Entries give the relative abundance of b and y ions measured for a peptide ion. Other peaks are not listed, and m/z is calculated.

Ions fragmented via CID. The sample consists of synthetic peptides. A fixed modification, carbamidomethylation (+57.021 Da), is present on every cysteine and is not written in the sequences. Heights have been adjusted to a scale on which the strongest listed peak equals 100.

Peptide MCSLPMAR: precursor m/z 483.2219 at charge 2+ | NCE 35
* 175.119:1.00 y1
* 237.628:3.00 y4++
* 246.156:1.00 y2
* 292.078:34.01 b2
* 377.197:2.00 y3
* 379.110:9.00 b3
* 417.702:15.00 y7++
* 474.249:87.01 y4
* 492.194:3.00 b4
* 587.333:12.00 y5
* 674.365:100.00 y6
* 834.396:12.00 y7

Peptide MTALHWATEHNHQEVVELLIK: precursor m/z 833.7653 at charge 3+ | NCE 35
* 260.197:4.00 y2
* 304.133:4.00 b3
* 373.281:4.00 y3
* 417.217:2.00 b4
* 486.365:11.00 y4
* 554.276:17.00 b5
* 589.774:4.00 b10++
* 604.356:12.00 y10++
* 615.408:6.00 y5
* 646.796:6.00 b11++
* 661.377:10.00 y11++
* 714.476:9.00 y6
* 715.325:20.00 b12++
* 729.907:22.00 y12++
* 740.355:16.00 b6
* 779.354:13.00 b13++
* 794.428:9.00 y13++
* 811.392:11.00 b7
* 813.544:14.00 y7
* 843.876:12.00 b14++
* 844.952:14.00 y14++
* 880.471:52.00 y15++
* 893.410:16.00 b15++
* 912.440:11.00 b8
* 942.587:27.00 y8
* 973.510:100.00 y16++
* 1007.465:56.98 b17++
* 1042.040:56.98 y17++
* 1064.007:58.01 b18++
* 1070.646:18.01 y9
* 1098.582:14.00 y18++
* 1120.549:52.98 b19++
* 1134.100:20.00 y19++
* 1177.092:16.00 b20++
* 1178.541:12.00 b10
* 1207.704:9.00 y10
* 1292.584:7.00 b11
* 1321.747:4.00 y11
* 1429.643:1.00 b12

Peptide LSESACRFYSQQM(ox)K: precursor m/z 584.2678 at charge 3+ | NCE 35
* 201.123:5.00 b2
* 417.198:1.00 b4
* 476.221:3.00 b8++
* 488.235:1.00 b5
* 550.265:3.00 y4
* 552.269:6.00 y8++
* 557.753:7.00 b9++
* 632.284:7.00 y9++
* 637.297:10.00 y5
* 667.803:13.00 y10++
* 711.319:39.99 y11++
* 775.840:100.00 y12++
* 800.361:3.00 y6
* 802.845:2.00 b13++
* 819.356:52.98 y13++